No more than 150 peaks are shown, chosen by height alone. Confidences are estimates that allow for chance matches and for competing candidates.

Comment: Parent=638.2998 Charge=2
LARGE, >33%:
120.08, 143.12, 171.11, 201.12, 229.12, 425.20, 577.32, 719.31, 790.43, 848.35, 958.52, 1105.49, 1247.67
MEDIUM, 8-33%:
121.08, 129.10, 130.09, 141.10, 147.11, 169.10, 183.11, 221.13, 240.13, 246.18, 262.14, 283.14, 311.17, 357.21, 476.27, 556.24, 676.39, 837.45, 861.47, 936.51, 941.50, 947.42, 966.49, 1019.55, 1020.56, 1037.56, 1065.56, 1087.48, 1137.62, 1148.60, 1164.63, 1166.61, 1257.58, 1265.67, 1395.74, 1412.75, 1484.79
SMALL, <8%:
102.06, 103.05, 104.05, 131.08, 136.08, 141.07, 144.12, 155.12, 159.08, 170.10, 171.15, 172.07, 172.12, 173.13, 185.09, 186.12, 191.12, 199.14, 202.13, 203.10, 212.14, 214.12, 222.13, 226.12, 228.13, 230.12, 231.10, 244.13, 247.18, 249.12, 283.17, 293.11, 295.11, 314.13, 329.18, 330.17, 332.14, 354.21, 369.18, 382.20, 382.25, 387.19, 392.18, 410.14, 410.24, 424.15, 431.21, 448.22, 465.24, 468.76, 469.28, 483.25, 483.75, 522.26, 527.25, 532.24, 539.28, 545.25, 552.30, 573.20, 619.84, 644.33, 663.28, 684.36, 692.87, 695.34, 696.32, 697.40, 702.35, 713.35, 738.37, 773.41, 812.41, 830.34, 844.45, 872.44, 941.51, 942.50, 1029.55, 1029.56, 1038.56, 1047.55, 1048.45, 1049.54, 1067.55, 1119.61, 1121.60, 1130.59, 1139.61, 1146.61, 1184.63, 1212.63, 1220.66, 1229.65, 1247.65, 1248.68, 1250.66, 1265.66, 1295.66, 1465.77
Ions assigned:
- 102.06: E immonium
- 104.05: M immonium
- 129.10: y1-H2O
- 130.09: y1-NH3
- 136.08: Y immonium
- 143.12: a2
- 144.12: a2+i
- 147.11: y1
- 171.11: b2
- 172.12: b2+i
- 228.13: b3
- 244.13: y2-H2O
- 262.14: y2
- 311.17: b4-H2O
- 329.18: b4
- 330.17: int(TVE)
- 387.19: int(GTVE)
- 392.18: int(VEY)
- 410.14: int(MYD)
- 410.24: b5-H2O
- 424.15: int(EYM)
- 425.20: y3
- 539.28: b6-H2O
- 556.24: y4
- 573.20: int(YMYD)
- 702.35: b7-H2O
- 719.31: y5
- 830.34: y6-H2O
- 848.35: y6
- 947.42: y7
- 1087.48: y9-H2O
- 1105.49: y9
Candidate peptides:
- GLGTVEYMYDK: near certain
Modified residues: none
Mass error: -0.2 ppm
Share of listed intensity explained: 32%
Bond coverage: 9 of 10
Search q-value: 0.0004
Protein match: Acetyl-CoA carboxylase, putative (Tb08.10K10.720, Q57YR7)
Residues: 326-336
Measured neutral mass: 1274.585 Da

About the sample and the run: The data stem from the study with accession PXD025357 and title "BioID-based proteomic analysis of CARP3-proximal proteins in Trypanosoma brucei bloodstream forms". Sample source (organism): Trypanosoma brucei. Conditions of this sample: material: cells; time: bloodstream form. For digestion, trypsin was used. These spectra were measured on Q Exactive. The software merged each recognised isotope cluster into one peak at charge 1.